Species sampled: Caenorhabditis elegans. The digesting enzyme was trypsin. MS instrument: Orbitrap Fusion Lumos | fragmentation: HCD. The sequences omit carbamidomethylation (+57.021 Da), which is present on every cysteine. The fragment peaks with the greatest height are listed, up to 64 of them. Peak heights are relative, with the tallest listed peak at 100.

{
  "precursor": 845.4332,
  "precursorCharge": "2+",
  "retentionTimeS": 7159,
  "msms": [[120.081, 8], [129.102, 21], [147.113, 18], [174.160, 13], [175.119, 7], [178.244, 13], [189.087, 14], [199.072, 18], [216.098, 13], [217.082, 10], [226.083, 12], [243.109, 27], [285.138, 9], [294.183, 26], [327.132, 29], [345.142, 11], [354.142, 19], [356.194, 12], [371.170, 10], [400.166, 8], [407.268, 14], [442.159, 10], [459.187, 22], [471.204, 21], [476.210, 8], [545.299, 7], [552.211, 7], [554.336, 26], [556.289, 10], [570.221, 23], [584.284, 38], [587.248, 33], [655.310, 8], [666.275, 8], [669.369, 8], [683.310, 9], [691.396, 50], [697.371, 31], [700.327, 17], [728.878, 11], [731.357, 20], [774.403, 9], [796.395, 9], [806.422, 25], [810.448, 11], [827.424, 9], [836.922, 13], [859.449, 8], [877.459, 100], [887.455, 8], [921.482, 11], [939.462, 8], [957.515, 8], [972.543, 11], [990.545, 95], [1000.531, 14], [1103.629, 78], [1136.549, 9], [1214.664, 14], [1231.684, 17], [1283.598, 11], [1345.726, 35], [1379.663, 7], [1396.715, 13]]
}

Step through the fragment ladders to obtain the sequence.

The 2+ precursor ion, m/z 845.4332, has neutral mass 1688.852 Da.

In the y series, reading runs from the C-terminus and begins at water plus a proton (19.018):
y1 147.113: +128.095 = K
y2 294.183: +147.070 = F
y3 407.268: +113.085 = L/I
y4 554.336: +147.068 = F
y5 691.396: +137.060 = H
y6 806.422: +115.026 = D
y7 877.459: +71.037 = A
y8 990.545: +113.086 = L/I
y9 1103.629: +113.084 = L/I
y10 1231.684: +128.055 = Q
y11 1345.726: +114.042 = N
From the final y ion to the full peptide (MH+): 344.13 = a stretch of undetermined residues

b ladder from the N-terminus, baseline proton = 1.007:
b2 217.082: +216.075 = possibly D + T, or E + S
b3 345.142: +128.060 = Q
b4 459.187: +114.045 = N
b5 587.248: +128.061 = Q
b6 700.327: +113.079 = L/I
b? 1136.549: +436.222 = a stretch of undetermined residues
b? 1283.598: +147.049 = F
Step from the last b ion to MH+ less water: 388.25 = a stretch of undetermined residues

Putting the steps together: [gap 216.075]QNQLLADHFLFK. This is not a full sequence. Leu and Ile weigh the same, so both are written L.

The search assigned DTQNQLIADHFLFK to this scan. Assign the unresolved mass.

Gap 216.075 -> DT (216.075)
Total: 1688.852 Da calculated, 1688.852 Da from the precursor.

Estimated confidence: firm
Fragment ions: 120.081 immonium F, 129.102 y1-H2O, 147.113 y1, 189.087 a2, 199.072 b2-H2O, 217.082 b2, 243.109 int. QN, 285.138 int. HF, 294.183 y2, 327.132 b3-H2O, 345.142 b3, 356.194 int. NQL, 371.170 int. QNQ, 400.166 int. DHF, 407.268 y3, 442.159 b4-NH3, 459.187 b4, 471.204 int. ADHF, 554.336 y4, 570.221 b5-NH3, 587.248 b5, 683.310 b6-NH3, 691.396 y5, 700.327 b6, 728.878 y12-NH3^2+, 796.395 b7-NH3, 806.422 y6, 836.922 prec-NH3^2+, 859.449 y7-H2O, 877.459 y7, 972.543 y8-H2O, 990.545 y8, 1103.629 y9, 1136.549 b10, 1214.664 y10-NH3, 1231.684 y10, 1283.598 b11, 1345.726 y11, 1379.663 b12-NH3